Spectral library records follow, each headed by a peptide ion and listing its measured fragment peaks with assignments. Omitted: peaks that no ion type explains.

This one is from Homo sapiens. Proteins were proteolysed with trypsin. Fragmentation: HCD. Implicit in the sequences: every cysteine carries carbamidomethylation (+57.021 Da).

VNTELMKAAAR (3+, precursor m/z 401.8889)
102.055 | 18 immonium E
158.092 | 8 y1-NH3+
175.119 | 68 y1+
188.103 | 21 int(NT-CO)
197.091 | 16 b2-NH3+
203.103 | 26 int(TE-CO)
214.119 | 18 b2+
216.098 | 45 int(NT)
231.098 | 41 int(TE)
246.156 | 18 y2+
258.666 | 9 y5++
317.192 | 21 y3+
344.181 | 20 int(TEL)
345.139 | 8 int(NTE)
380.729 | 33 y7++
388.229 | 100 y4+
436.240 | 9 y8-H2O++
445.250 | 17 y8++
458.227 | 15 int(NTEL)
495.772 | 68 y9++
516.326 | 84 y5+
543.789 | 30 y10-H2O++
544.283 | 100 y10-NH3++
552.796 | 87 y10++
647.364 | 87 y6+
760.448 | 74 y7+
889.494 | 43 y8+
Est. probability: 0.99

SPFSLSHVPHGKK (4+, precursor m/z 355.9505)
110.072 | 34 immonium H
120.081 | 100 immonium F
129.103 | 48 y1-H2O+
130.087 | 30 y1-NH3+
147.113 | 32 y1+
173.129 | 17 int(SL-CO)
185.093 | 7 b2+
186.125 | 7 int(GK)
201.125 | 9 int(SL)
209.140 | 6 int(HV-CO)
217.135 | 14 int(PF-CO)
225.100 | 14 int(SH)
235.120 | 8 int(PH)
237.137 | 8 int(HV)
245.130 | 4 int(PF)
283.675 | 6 y5++
314.149 | 4 b3-H2O+
324.165 | 6 int(SHV)
332.162 | 6 b3+
332.229 | 12 y3+
334.192 | 24 y12++++
334.442 | 26 y12++++ isotope
401.740 | 8 y7++
420.237 | 7 int(PHGK)
445.256 | 18 y8++
501.796 | 5 y9++
536.310 | 5 y10-H2O++
545.313 | 16 y10++
566.343 | 27 y5+
665.413 | 7 y6+
Est. probability: 0.99

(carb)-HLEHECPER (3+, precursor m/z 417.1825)
181.071 | 9 b1+
201.110 | 12 y3++
227.102 | 6 int(PE)
249.097 | 6 int(EH-H2O)
267.108 | 11 int(EH)
272.118 | 16 y4-H2O++
281.126 | 6 y4++
294.156 | 5 b2+
304.160 | 6 y2+
336.640 | 11 y5-H2O++
345.153 | 5 b5++
362.182 | 9 int(LEH-H2O)
380.191 | 11 int(LEH)
384.186 | 8 y3-NH3+
401.213 | 100 y3+
411.507 | 65 precursor-NH3+++
414.176 | 30 y6++
423.197 | 5 b3+
469.692 | 10 y7-H2O++
478.697 | 5 y7++
535.238 | 17 y8++
543.230 | 26 y4-H2O+
544.216 | 9 y4-NH3+
561.242 | 62 y4+
672.274 | 15 y5-H2O+
690.286 | 39 y5+
Est. probability: 0.99